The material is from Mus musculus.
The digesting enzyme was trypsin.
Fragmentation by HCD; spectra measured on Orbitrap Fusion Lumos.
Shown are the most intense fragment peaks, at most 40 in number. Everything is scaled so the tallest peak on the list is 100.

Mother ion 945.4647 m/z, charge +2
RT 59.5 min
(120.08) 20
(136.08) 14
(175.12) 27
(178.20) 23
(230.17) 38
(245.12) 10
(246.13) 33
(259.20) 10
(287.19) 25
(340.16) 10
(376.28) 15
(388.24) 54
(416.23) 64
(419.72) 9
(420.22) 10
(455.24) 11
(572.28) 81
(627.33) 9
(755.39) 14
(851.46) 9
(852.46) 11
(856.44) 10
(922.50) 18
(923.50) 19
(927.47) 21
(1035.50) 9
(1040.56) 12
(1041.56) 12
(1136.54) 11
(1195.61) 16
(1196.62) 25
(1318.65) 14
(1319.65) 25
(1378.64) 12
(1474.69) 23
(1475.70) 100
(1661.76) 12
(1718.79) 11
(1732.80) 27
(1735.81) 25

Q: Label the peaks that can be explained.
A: 175.12 is y1; 572.28 is y4; 1474.69 is y13; 287.19 is b1; 416.23 is b2; 627.33 is b5; 755.39 is b6; 856.44 is b7; 927.47 is b8; 1040.56 is b9; 1318.65 is b11; 245.12 is y2-NH3; 259.20 is a1; 388.24 is a2; 340.16 is int PGGQ; 120.08 is imm. F; 136.08 is imm. Y; 230.17 is cleaved tag; 1041.56 is b9 13C

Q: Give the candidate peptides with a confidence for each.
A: [+229.1629]-GEPGGQTALYDFYSR
Certainty: near certain

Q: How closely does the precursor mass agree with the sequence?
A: The calculated value is m/z 945.4652, and the resulting error is -0.5 ppm.